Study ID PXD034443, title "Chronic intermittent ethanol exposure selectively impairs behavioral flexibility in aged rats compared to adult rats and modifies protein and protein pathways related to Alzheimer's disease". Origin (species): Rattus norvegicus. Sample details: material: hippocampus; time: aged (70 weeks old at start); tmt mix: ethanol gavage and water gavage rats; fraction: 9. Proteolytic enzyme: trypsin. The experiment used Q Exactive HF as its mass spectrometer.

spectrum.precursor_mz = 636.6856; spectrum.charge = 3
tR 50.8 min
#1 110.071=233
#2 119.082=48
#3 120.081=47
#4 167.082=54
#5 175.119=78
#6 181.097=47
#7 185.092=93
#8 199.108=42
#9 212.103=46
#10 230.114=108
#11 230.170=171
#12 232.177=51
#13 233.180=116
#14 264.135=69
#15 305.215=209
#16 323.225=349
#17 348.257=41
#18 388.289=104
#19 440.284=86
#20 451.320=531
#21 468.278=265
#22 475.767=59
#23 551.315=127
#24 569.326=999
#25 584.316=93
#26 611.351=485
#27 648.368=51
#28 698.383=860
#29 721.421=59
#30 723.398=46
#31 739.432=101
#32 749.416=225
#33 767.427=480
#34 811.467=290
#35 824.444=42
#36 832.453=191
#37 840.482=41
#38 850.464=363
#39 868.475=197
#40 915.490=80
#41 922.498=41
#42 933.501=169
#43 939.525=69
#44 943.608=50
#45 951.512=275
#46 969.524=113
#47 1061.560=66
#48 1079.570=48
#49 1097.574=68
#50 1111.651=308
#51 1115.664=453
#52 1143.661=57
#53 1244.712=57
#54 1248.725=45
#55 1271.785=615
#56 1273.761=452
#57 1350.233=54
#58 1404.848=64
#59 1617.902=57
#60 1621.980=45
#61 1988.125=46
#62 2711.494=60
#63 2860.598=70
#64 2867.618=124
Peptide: (+304.21)-YTPTTTQLSC(+57.02)K(+304.21)
Confidence: 99%
Not ruled out: -
Modifications: a TMTpro tag on the N-terminus, carbamidomethylation on C10 and a TMTpro tag on K11
Chemical formula: C71[13C]14H140N16[15N]4O26S
Monoisotopic mass: 1907.0319 Da
Precursor error: +1.6 ppm
Share of listed intensity explained: 56%
Bond coverage: 9 of 10
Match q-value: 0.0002
Annotation: 181.097 int TP-H2O, 199.108 int TP, 212.103 int TQ-H2O, 230.114 int TQ, 305.215 tag ion, 440.284 a1, 451.320 y1, 468.278 b1, 551.315 b2-H2O, 569.326 b2, 611.351 y2, 648.368 b3-H2O, 698.383 y3, 739.432 a4, 749.416 b4-H2O, 767.427 b4, 811.467 y4, 840.482 a5, 850.464 b5-H2O, 868.475 b5, 922.498 y5-NH3, 939.525 y5, 951.512 b6-H2O, 969.524 b6, 1079.570 b7-H2O, 1097.574 b7